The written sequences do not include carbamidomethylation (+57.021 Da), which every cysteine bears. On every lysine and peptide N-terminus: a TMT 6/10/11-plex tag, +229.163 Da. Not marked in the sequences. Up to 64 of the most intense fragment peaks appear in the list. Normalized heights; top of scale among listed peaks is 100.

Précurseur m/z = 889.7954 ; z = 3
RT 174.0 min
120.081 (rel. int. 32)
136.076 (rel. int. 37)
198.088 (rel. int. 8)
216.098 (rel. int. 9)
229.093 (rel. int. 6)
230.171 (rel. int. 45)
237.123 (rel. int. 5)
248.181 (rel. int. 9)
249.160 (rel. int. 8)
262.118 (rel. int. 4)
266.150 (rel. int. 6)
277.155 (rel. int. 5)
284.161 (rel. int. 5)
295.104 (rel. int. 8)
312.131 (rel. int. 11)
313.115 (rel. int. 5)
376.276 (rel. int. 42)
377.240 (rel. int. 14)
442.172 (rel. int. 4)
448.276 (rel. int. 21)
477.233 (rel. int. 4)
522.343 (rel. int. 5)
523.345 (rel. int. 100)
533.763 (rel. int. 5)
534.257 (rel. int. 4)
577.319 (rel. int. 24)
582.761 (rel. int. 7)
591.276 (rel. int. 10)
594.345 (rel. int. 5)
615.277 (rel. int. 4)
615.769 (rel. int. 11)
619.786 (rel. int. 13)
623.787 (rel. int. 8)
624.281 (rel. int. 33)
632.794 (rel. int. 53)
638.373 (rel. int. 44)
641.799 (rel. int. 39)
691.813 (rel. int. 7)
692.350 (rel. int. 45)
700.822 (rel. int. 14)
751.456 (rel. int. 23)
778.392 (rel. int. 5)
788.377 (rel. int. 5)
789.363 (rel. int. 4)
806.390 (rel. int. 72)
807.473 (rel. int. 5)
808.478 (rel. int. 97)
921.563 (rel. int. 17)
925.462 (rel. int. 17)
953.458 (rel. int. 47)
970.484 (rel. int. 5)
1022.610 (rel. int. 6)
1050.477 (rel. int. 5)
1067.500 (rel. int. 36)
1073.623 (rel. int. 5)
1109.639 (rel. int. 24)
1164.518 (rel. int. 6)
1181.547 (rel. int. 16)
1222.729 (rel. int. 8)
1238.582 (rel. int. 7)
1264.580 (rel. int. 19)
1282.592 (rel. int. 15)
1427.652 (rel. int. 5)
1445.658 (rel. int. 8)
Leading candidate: FAEDNFNNTYISTIGIDFK - 99%
Mods: only the fixed ones; Molecular formula: C117[13C]8H185N25[15N]2O37; Theoretical neutral mass: 2666.3634 Da; Precursor error: +0.4 ppm; Share of listed intensity explained: 75%; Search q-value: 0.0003; Precursor neutral mass: 2666.364 Da; Order taken from the database: none
Labelled peaks:
120.081 (rel. int. 32) [immonium F]
136.076 (rel. int. 37) [immonium Y]
198.088 (rel. int. 8) [int(NT-H2O)]
216.098 (rel. int. 9) [int(NT)]
229.093 (rel. int. 6) [int(NN)]
230.171 (rel. int. 45) [intact tag]
237.123 (rel. int. 5) [?]
248.181 (rel. int. 9) [?]
249.160 (rel. int. 8) [int(YI-CO)]
262.118 (rel. int. 4) [int(NF)]
266.150 (rel. int. 6) [?]
277.155 (rel. int. 5) [int(YI)]
284.161 (rel. int. 5) [?]
295.104 (rel. int. 8) [?]
312.131 (rel. int. 11) [?]
313.115 (rel. int. 5) [?]
376.276 (rel. int. 42) [y1]
377.240 (rel. int. 14) [b1]
442.172 (rel. int. 4) [?]
448.276 (rel. int. 21) [b2]
477.233 (rel. int. 4) [?]
522.343 (rel. int. 5) [?]
523.345 (rel. int. 100) [y2]
533.763 (rel. int. 5) [?]
534.257 (rel. int. 4) [?]
577.319 (rel. int. 24) [b3]
582.761 (rel. int. 7) [?]
591.276 (rel. int. 10) [?]
594.345 (rel. int. 5) [?]
615.277 (rel. int. 4) [?]
615.769 (rel. int. 11) [?]
619.786 (rel. int. 13) [?]
623.787 (rel. int. 8) [?]
624.281 (rel. int. 33) [?]
632.794 (rel. int. 53) [?]
638.373 (rel. int. 44) [y3]
641.799 (rel. int. 39) [?]
691.813 (rel. int. 7) [?]
692.350 (rel. int. 45) [b4]
700.822 (rel. int. 14) [?]
751.456 (rel. int. 23) [y4]
778.392 (rel. int. 5) [a5]
788.377 (rel. int. 5) [b5-H2O]
789.363 (rel. int. 4) [b5-NH3]
806.390 (rel. int. 72) [b5]
807.473 (rel. int. 5) [?]
808.478 (rel. int. 97) [y5]
921.563 (rel. int. 17) [y6]
925.462 (rel. int. 17) [a6]
953.458 (rel. int. 47) [b6]
970.484 (rel. int. 5) [?]
1022.610 (rel. int. 6) [y7]
1050.477 (rel. int. 5) [b7-NH3]
1067.500 (rel. int. 36) [b7]
1073.623 (rel. int. 5) [?]
1109.639 (rel. int. 24) [y8]
1164.518 (rel. int. 6) [b8-NH3]
1181.547 (rel. int. 16) [b8]
1222.729 (rel. int. 8) [y9]
1238.582 (rel. int. 7) [?]
1264.580 (rel. int. 19) [b9-H2O]
1282.592 (rel. int. 15) [b9]
1427.652 (rel. int. 5) [b10-H2O]
1445.658 (rel. int. 8) [b10]

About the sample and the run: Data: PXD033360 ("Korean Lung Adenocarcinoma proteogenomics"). The analysed material came from Homo sapiens. Digestion protease: trypsin. Tandem mass spectra were obtained on Q Exactive by means of HCD fragmentation.